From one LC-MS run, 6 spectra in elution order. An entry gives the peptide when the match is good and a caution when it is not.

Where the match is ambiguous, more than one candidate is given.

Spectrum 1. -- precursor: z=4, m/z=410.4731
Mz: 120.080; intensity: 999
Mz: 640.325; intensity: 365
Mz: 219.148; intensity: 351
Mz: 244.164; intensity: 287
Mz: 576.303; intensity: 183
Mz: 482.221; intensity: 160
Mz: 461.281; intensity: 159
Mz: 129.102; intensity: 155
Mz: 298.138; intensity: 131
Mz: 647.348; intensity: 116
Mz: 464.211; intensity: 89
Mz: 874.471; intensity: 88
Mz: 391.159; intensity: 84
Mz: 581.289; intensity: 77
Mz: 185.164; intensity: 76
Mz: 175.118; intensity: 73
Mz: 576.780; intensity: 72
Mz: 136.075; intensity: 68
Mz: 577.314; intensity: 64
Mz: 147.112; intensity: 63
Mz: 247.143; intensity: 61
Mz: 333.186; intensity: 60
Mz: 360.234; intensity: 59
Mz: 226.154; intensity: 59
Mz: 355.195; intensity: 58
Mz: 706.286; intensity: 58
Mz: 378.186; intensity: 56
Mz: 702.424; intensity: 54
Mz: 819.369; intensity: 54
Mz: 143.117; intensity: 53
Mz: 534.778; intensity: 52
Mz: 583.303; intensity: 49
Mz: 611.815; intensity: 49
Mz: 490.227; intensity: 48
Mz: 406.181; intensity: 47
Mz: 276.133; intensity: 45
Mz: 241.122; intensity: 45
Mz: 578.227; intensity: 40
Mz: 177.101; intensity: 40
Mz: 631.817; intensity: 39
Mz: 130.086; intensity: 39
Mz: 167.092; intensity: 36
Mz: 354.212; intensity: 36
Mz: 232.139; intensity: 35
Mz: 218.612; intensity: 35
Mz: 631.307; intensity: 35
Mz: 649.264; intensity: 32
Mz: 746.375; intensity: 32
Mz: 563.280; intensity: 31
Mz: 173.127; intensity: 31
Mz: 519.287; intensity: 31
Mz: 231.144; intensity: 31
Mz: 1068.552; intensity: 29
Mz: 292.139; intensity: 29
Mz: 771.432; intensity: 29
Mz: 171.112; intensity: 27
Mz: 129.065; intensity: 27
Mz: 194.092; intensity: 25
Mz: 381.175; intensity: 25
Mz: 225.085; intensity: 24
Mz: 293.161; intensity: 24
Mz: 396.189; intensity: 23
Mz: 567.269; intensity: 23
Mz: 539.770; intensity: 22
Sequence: FVIGGPH[Carbamidomethyl]GDAGLTGRK
Assignment confidence: about even, 60%
Other possibilities: FVIGGPHGD[Carbamidomethyl]AGLTGRK - less likely, 15%
Peak labels, assuming the first: [(120.080, "imm. F"), (129.065, "internal AG"), (129.102, "y1-H2O"), (130.086, "y1-NH3"), (143.117, "internal IG-CO"), (147.112, "y1"), (171.112, "internal IG"), (219.148, "a2"), (231.144, "y4++"), (247.143, "b2"), (292.139, "internal PH[Carbamidomethyl]"), (406.181, "internal GGPH[Carbamidomethyl]"), (461.281, "y4"), (534.778, "y10++"), (583.303, "y11++"), (611.815, "y12++"), (631.817, "y13-NH3++"), (640.325, "b13++"), (702.424, "y7"), (874.471, "y9"), (1068.552, "y10")]

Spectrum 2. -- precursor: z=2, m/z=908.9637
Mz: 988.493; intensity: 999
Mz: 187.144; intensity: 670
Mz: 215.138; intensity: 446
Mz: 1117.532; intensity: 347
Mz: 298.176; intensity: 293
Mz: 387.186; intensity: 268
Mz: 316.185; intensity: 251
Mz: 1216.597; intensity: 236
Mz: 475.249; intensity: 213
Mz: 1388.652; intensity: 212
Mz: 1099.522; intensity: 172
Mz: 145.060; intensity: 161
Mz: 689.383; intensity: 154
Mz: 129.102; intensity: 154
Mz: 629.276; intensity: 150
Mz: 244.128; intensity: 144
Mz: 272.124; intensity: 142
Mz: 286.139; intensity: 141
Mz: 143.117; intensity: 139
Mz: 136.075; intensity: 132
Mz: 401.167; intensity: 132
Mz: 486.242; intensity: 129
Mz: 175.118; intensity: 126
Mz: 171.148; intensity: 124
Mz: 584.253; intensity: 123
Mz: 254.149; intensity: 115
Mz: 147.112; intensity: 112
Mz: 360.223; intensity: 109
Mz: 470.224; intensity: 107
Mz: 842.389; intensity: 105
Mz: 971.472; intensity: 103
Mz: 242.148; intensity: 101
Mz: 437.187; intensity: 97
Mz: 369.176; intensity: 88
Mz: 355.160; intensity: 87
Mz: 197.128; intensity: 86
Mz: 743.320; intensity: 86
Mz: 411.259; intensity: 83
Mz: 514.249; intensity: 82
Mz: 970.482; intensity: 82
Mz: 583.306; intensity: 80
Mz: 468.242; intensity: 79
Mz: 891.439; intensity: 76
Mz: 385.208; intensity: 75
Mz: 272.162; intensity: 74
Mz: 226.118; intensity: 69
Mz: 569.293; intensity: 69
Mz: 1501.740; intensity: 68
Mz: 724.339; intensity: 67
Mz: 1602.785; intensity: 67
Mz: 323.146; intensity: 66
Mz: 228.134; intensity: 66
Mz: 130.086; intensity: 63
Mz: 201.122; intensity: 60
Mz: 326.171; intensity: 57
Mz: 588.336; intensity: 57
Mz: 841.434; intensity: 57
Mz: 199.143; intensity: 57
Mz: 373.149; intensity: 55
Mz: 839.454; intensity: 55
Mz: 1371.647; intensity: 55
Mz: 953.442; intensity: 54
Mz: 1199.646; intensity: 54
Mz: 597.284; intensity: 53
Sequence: TITLD[Carbamidomethyl]VEPSDTIDNVK
Assignment confidence: highly likely, 90%
Precursor error: +1.5 ppm | Intensity explained: 72%
Peak labels: [(129.102, "y1-H2O"), (130.086, "y1-NH3"), (147.112, "y1"), (187.144, "a2"), (197.128, "b2-H2O"), (215.138, "b2"), (244.128, "internal D[Carbamidomethyl]V-CO"), (272.124, "internal D[Carbamidomethyl]V"), (286.139, "internal LD[Carbamidomethyl]"), (298.176, "b3-H2O"), (316.185, "b3"), (326.171, "internal VEP"), (360.223, "y3"), (369.176, "internal TLD[Carbamidomethyl]-H2O"), (385.208, "internal LD[Carbamidomethyl]V"), (387.186, "internal TLD[Carbamidomethyl]"), (401.167, "internal D[Carbamidomethyl]VE"), (411.259, "b4-H2O"), (475.249, "y4"), (486.242, "y9-NH3++"), (514.249, "internal LD[Carbamidomethyl]VE"), (583.306, "b5-H2O"), (588.336, "y5"), (629.276, "internal PSDTID"), (689.383, "y6"), (891.439, "y8"), (970.482, "y9-H2O"), (971.472, "y9-NH3"), (988.493, "y9"), (1099.522, "y10-H2O"), (1117.532, "y10"), (1216.597, "y11"), (1388.652, "y12"), (1501.740, "y13"), (1602.785, "y14")]

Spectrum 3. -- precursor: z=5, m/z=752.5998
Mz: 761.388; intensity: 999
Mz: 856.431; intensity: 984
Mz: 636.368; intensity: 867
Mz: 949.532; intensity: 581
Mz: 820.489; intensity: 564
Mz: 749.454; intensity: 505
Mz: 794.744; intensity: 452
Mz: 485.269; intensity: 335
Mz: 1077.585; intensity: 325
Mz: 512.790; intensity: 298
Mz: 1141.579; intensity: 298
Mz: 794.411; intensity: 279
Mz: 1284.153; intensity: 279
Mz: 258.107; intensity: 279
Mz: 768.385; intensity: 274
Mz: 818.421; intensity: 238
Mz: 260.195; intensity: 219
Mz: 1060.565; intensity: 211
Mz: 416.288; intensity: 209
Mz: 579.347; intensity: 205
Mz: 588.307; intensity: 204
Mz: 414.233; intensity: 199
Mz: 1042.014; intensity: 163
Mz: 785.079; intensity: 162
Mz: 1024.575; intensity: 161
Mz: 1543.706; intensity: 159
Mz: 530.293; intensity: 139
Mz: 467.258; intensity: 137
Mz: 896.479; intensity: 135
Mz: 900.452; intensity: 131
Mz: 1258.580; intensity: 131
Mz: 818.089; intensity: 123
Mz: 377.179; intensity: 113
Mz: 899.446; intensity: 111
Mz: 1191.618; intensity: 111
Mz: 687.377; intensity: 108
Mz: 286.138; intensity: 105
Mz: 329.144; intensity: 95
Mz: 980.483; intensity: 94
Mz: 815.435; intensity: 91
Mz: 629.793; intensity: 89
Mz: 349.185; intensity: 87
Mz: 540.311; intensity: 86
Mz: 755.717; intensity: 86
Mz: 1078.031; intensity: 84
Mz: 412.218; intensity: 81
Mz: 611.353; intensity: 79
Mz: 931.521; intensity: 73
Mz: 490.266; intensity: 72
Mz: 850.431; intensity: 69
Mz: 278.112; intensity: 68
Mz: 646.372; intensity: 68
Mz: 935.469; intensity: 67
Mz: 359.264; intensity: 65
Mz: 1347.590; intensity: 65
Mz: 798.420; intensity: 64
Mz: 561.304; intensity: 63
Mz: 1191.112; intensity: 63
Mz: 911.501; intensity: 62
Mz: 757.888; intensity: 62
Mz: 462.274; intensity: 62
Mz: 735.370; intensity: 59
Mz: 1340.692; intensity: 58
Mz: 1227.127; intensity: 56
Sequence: LGDKAPADKKPVAFVFHGGSGSDVADIQEAIGYGVIK via the M+2 peak
Assignment confidence: almost certain, 99%
Intensity explained: 81% | Protein match: fructose-bisphosphate aldolase (FbaC2, Q84X64) | Organism: Phaeodactylum tricornutum
Peak labels: [(258.107, "internal QE"), (260.195, "y2"), (278.112, "internal GYG"), (286.138, "b3"), (329.144, "internal QEA"), (359.264, "y3"), (377.179, "internal GYGV"), (412.218, "internal DKAP"), (414.233, "b4"), (416.288, "y4"), (467.258, "b5-H2O"), (485.269, "b5"), (512.790, "b10++"), (530.293, "y10-H2O++"), (540.311, "internal PADKK"), (579.347, "y5"), (636.368, "y6"), (646.372, "b13++"), (749.454, "y7"), (761.388, "b23+++"), (768.385, "b8"), (794.411, "b24+++"), (794.744, "b24+++ 13C"), (818.089, "b25+++"), (818.421, "b25+++ 13C"), (820.489, "y8"), (856.431, "b26+++"), (896.479, "b9"), (911.501, "b17++"), (931.521, "y9-H2O"), (949.532, "y9"), (1024.575, "b10"), (1060.565, "y10-NH3"), (1077.585, "y10"), (1141.579, "b23++"), (1191.112, "b24++"), (1191.618, "b24++ 13C"), (1284.153, "b26++"), (1340.692, "b27++")]

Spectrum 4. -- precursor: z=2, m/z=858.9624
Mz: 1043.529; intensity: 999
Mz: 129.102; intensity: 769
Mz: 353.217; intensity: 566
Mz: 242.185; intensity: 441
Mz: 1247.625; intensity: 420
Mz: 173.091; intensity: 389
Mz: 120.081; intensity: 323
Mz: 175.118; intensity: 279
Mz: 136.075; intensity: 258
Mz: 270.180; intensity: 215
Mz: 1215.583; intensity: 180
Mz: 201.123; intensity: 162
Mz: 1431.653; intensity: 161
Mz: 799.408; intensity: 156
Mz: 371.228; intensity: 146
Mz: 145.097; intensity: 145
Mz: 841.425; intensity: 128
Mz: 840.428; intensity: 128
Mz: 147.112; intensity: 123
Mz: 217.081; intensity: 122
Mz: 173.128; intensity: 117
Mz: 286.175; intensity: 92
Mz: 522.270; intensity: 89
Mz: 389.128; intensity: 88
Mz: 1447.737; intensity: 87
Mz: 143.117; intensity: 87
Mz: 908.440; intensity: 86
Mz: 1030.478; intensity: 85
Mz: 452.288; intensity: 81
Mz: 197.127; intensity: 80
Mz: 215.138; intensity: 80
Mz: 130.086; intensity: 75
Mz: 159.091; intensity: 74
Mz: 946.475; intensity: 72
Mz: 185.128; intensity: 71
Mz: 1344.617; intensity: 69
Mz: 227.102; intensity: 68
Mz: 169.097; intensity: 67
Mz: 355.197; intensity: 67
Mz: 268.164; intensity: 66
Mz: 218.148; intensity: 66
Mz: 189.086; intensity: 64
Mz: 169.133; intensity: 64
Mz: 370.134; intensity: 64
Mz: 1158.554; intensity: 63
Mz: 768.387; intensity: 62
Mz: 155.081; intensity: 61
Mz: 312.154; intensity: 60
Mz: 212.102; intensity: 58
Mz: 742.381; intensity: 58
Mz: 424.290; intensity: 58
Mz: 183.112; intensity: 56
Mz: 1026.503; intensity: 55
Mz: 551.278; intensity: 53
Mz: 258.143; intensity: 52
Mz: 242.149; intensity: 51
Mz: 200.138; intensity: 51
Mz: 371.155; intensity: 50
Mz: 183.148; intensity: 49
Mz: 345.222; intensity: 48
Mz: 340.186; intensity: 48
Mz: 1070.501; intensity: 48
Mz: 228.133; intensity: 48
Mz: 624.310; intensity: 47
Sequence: [Carbamidomethyl]-VLTVPELTQQAFDAK
Assignment confidence: more likely than not, 70%
Peak labels: [(120.081, "imm. F"), (129.102, "a1"), (130.086, "y1-NH3"), (147.112, "y1"), (169.133, "internal VP-CO"), (197.127, "internal VP"), (200.138, "y2-H2O"), (201.123, "y2-NH3"), (215.138, "internal LT"), (218.148, "y2"), (227.102, "internal PE"), (242.185, "a2"), (270.180, "b2"), (340.186, "internal PEL"), (353.217, "b3-H2O"), (371.228, "b3"), (452.288, "b4-H2O"), (551.278, "y5"), (624.310, "y11++"), (908.440, "y8"), (1247.625, "y11"), (1447.737, "y13")]

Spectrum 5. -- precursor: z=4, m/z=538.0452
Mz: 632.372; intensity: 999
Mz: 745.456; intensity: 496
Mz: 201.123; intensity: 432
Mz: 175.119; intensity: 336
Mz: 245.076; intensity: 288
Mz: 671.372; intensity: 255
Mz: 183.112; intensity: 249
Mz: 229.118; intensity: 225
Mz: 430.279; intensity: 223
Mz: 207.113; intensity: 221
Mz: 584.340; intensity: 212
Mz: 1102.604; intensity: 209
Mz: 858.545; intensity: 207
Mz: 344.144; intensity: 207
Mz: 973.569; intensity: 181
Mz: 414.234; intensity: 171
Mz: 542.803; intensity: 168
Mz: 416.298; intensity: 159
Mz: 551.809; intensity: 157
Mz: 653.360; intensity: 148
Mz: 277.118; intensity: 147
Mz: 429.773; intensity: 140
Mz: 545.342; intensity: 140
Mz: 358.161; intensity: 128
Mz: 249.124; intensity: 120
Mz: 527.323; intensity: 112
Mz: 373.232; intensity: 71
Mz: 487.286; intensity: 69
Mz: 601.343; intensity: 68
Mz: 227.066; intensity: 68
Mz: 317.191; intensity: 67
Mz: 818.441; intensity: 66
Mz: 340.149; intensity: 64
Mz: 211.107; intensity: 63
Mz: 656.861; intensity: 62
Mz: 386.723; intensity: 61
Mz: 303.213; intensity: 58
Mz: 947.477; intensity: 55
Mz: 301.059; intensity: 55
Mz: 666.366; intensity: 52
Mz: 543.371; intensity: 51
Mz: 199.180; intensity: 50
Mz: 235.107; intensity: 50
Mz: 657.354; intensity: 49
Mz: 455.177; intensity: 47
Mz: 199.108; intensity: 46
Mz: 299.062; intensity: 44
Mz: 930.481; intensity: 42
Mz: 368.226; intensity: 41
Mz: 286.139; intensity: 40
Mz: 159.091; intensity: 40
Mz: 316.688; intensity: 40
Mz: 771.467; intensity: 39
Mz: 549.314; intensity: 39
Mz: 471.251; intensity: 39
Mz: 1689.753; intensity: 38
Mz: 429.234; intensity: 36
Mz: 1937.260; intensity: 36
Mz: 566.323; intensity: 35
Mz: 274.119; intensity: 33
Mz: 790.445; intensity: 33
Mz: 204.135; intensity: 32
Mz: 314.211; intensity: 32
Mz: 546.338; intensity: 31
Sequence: KLGDLGSFEVEDLLSELKR via the M+1 peak
Assignment confidence: almost certain, 99%
Intensity explained: 89% | Protein match: threonine--tRNA ligase (PHATR_33493, B5Y5F7) | Organism: Phaeodactylum tricornutum
Peak labels: [(175.119, "y1"), (183.112, "internal LS-H2O"), (199.108, "b4-NH3++"), (201.123, "internal LS"), (207.113, "internal SF-CO"), (227.066, "internal ED-H2O"), (229.118, "internal DL"), (235.107, "internal SF"), (245.076, "internal ED"), (249.124, "internal FE-CO"), (277.118, "internal FE"), (286.139, "internal LGD"), (303.213, "y2"), (316.688, "y5++"), (317.191, "y5++ 13C"), (340.149, "internal EVE-H2O"), (344.144, "internal VED"), (358.161, "internal EVE"), (373.232, "y6++"), (414.234, "b4"), (416.298, "y3"), (429.234, "internal DLLS"), (429.773, "y7++"), (430.279, "y7++ 13C"), (487.286, "y8++"), (527.323, "b5"), (542.803, "y9-H2O++"), (545.342, "y4"), (551.809, "y9++"), (584.340, "b6"), (601.343, "y10++"), (632.372, "y5"), (653.360, "b7-H2O"), (656.861, "y11-H2O++"), (657.354, "y11-NH3++"), (671.372, "b7"), (745.456, "y6"), (790.445, "a8"), (818.441, "b8"), (858.545, "y7"), (947.477, "b9"), (973.569, "y8"), (1102.604, "y9")]

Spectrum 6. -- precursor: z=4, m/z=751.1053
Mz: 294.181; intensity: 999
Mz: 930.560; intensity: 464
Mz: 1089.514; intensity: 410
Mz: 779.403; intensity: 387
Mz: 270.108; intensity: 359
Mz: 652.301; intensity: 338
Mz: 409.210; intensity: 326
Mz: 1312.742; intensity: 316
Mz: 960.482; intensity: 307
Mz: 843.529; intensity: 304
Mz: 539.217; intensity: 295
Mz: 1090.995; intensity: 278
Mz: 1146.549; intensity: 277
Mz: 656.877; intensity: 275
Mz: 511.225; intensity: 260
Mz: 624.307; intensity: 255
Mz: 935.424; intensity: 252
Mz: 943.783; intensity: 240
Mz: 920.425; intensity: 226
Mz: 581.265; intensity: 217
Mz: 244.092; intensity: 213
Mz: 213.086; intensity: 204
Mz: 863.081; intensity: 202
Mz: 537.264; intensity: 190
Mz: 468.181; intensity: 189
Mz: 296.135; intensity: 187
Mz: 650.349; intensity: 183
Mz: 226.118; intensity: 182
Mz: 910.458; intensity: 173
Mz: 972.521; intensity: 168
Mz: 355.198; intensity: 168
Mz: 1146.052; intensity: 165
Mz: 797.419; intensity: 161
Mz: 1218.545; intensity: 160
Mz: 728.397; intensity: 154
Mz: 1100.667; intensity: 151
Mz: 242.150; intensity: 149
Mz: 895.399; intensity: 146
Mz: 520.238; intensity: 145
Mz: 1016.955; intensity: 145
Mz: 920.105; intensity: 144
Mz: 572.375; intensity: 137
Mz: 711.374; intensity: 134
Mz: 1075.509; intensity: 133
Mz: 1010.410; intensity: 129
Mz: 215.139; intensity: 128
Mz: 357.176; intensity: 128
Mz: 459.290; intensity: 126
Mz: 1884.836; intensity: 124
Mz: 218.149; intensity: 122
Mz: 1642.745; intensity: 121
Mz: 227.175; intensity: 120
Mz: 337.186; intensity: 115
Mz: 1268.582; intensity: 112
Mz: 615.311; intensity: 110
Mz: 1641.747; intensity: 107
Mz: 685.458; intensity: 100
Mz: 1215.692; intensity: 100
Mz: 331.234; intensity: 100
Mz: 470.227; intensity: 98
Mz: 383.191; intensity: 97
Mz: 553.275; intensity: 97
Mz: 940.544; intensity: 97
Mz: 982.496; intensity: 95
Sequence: ATAGDTH[Carbamidomethyl]LGGEDFDNRLVDYFLQDFK
Assignment confidence: less likely, 30%
Other possibilities: [Carbamidomethyl]-ATAGDTHLGGEDFDNRLVDYFLQDFK - less likely, 30%; ATAGD[Carbamidomethyl]THLGGEDFDNRLVDYFLQDFK - less likely, 15%
Peak labels, assuming the first: [(226.118, "b3-H2O"), (244.092, "internal AGD"), (294.181, "y2"), (357.176, "internal LQD"), (409.210, "y3"), (468.181, "internal GDTH[Carbamidomethyl]"), (520.238, "y4-NH3"), (537.264, "y4"), (650.349, "y5"), (779.403, "y12++"), (797.419, "y6"), (910.458, "y14++"), (920.105, "y23+++"), (920.425, "b10-H2O"), (943.783, "y24+++"), (960.482, "y7"), (1075.509, "y8"), (1089.514, "y18++"), (1146.052, "y19++"), (1146.549, "y19++ 13C")]

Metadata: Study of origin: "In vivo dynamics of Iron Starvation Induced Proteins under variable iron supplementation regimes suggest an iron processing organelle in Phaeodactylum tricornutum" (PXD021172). Origin (species): Phaeodactylum tricornutum. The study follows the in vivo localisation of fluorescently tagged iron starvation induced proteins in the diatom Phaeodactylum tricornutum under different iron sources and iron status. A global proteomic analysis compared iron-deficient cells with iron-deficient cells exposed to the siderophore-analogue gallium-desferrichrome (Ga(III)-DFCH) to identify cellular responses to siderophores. Recorded for this sample: material: cells. The enzyme used for digestion was trypsin. Acquisition instrument: Q Exactive Plus.